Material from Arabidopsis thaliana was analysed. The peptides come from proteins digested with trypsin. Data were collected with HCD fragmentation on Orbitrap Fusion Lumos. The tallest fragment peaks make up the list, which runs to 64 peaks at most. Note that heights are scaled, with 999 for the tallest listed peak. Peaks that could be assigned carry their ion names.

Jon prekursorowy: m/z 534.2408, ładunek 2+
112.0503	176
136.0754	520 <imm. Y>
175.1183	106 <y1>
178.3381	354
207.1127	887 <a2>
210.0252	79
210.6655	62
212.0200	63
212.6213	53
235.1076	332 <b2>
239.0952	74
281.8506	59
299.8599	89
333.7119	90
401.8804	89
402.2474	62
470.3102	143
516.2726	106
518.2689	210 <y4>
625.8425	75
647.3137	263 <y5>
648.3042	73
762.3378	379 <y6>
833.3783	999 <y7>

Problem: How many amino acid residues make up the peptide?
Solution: The peptide is 9 residues long.

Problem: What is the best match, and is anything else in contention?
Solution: AYADETNQR
Estimated confidence: confident

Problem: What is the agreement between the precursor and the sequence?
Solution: Compared with the calculated m/z (534.2413), the error amounts to -0.8 ppm.